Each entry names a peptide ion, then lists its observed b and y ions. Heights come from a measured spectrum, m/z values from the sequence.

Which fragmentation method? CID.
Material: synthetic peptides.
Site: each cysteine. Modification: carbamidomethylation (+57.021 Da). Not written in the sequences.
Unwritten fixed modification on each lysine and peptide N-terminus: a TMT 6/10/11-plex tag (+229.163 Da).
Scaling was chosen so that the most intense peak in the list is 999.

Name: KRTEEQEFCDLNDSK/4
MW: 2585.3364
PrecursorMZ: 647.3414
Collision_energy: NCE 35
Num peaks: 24
346.692 40 y4^2
376.276 150 y1
403.234 10 y5^2
453.926 10 b7^3
463.308 290 y2
502.949 30 b8^3
540.763 20 y7^2
556.292 110 b9^3
578.335 250 y3
594.635 659 b10^3
615.864 20 b6^2
632.329 999 b11^3
670.344 839 b12^3
680.385 30 b7^2
692.378 230 y4
708.686 619 b13^3
737.697 250 b14^3
753.919 60 b8^2
805.462 20 y5
833.935 40 b9^2
891.448 250 b10^2
920.489 10 y6
947.990 300 b11^2
1005.012 30 b12^2

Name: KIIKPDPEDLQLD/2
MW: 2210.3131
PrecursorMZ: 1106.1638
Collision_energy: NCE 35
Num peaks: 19
587.428 90 b1
691.971 999 b6^2
699.869 10 y10^2
700.512 60 b2
805.018 50 b8^2
812.953 30 y12^2
813.596 100 b3
829.394 190 y7
862.532 380 b9^2
919.074 90 b10^2
944.421 10 y8
983.103 340 b11^2
1039.645 170 b12^2
1041.474 80 y9
1170.854 210 b4
1382.934 599 b6
1398.731 40 y10
1511.815 10 y11
1624.900 20 y12

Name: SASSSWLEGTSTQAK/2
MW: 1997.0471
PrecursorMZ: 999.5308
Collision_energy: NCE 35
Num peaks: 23
317.202 50 b1
376.276 200 y1
388.239 80 b2
447.313 20 y2
475.271 120 b3
762.399 10 y12^2
805.915 10 y13^2
921.520 999 y7
948.499 450 b7
1050.563 509 y8
1077.541 729 b8
1134.563 130 b9
1163.647 410 y9
1235.611 170 b10
1322.643 60 b11
1349.726 220 y10
1423.690 50 b12
1436.758 160 y11
1523.790 130 y12
1551.749 120 b13
1610.822 130 y13
1622.786 180 b14
1681.859 80 y14

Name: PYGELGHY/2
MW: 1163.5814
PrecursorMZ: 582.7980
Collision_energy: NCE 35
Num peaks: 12
319.140 170 y2
376.162 90 y3
419.690 20 y7^2
489.246 140 y4
490.286 60 b2
492.261 999 b7^2
547.308 20 b3
675.310 30 y6
676.350 310 b4
789.434 270 b5
846.456 839 b6
983.515 30 b7

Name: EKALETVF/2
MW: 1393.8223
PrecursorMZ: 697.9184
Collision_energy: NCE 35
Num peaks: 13
359.213 70 b1
450.800 130 b4^2
515.321 490 b5^2
565.845 839 b6^2
608.329 20 y5
615.379 999 b7^2
679.366 60 y6
716.471 20 b2
787.508 20 b3
900.592 30 b4
1029.635 50 b5
1036.624 40 y7
1130.682 30 b6

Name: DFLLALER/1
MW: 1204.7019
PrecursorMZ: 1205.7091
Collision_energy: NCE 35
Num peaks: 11
345.197 20 b1
488.283 10 y4
492.266 60 b2
601.367 10 y5
605.350 170 b3
714.451 20 y6
718.434 240 b4
789.471 360 b5
861.519 999 y7
902.555 210 b6
1031.597 390 b7

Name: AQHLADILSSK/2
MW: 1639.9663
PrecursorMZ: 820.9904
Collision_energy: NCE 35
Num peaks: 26
301.207 150 b1
376.276 210 y1
429.266 270 b2
433.240 40 b6^2
463.308 200 y2
489.782 10 b7^2
538.332 150 y8^2
550.340 450 y3
566.325 430 b3
606.861 20 y9^2
633.356 20 b10^2
663.424 430 y4
670.890 20 y10^2
679.409 460 b4
750.446 310 b5
776.508 999 y5
865.473 969 b6
891.535 320 y6
962.572 649 y7
978.557 270 b7
1075.656 330 y8
1091.641 220 b8
1178.673 40 b9
1212.715 280 y9
1265.705 30 b10
1340.774 60 y10

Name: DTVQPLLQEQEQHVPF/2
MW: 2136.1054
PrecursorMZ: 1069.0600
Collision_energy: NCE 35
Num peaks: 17
545.313 30 b3
673.372 100 b4
756.367 20 y6
883.509 30 b6
884.426 10 y7
888.460 649 b13^2
937.994 999 b14^2
986.521 40 b15^2
996.593 70 b7
1013.469 30 y8
1124.651 40 b8
1253.694 30 b9
1254.611 20 y10
1381.752 20 b10
1464.748 20 y12
1510.795 30 b11
1638.854 70 b12

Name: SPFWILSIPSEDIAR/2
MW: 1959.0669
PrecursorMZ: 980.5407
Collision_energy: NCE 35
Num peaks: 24
317.202 150 b1
359.240 200 y3
474.267 110 y4
561.323 140 b3
603.310 10 y5
690.342 20 y6
747.403 440 b4
787.394 999 y7
822.443 10 y14^2
860.487 569 b5
900.479 190 y8
973.571 170 b6
987.511 280 y9
1060.603 260 b7
1100.595 619 y10
1173.687 190 b8
1213.679 350 y11
1399.758 140 y12
1486.814 30 b11
1546.826 30 y13
1601.841 120 b12
1643.879 420 y14
1714.925 20 b13
1785.962 30 b14